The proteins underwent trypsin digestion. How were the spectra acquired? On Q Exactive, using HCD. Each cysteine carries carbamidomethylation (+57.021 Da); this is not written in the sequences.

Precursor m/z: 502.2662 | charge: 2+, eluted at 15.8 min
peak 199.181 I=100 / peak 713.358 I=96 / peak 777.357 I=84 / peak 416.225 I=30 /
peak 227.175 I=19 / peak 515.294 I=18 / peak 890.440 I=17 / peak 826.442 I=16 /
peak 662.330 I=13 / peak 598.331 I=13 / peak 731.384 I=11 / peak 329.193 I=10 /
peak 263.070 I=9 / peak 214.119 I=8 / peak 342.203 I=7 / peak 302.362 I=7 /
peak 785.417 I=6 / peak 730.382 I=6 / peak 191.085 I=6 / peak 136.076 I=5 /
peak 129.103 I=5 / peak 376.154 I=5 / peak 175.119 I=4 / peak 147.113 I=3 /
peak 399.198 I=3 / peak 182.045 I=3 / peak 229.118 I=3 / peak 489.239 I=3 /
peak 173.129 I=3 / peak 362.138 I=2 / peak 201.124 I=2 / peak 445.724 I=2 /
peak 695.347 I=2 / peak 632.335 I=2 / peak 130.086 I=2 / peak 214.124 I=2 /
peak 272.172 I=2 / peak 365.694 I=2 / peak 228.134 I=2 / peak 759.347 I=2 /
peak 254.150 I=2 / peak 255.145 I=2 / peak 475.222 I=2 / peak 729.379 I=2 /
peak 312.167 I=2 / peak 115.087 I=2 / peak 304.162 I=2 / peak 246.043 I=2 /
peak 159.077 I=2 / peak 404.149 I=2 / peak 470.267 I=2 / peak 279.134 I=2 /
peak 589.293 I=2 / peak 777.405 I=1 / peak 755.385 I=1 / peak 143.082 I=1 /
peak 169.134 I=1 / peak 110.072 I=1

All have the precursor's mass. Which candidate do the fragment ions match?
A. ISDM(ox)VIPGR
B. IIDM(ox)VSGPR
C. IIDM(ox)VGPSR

B, that is, IIDM(ox)VSGPR.

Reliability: 99%
Peak assignments: y1 = 175.119, a2 = 199.181, ID-28 internal = 201.124, b2 = 227.175, ID internal = 229.118, y2-17 = 255.145, DM(ox) internal = 263.070, y2 = 272.172, y3-17 = 312.167, y3 = 329.193, b3 = 342.203, DM(ox)V internal = 362.138, IDM(ox) internal = 376.154, y4-17 = 399.198, y4 = 416.225, y8^2 = 445.724, prec-64^2 = 470.267, IDM(ox)V internal = 475.222, b4 = 489.239, y5 = 515.294, y6-64 = 598.331, y6 = 662.330, y7-64 = 713.358, y7-18 = 759.347, y7 = 777.357, y8-64 = 826.442, y8 = 890.440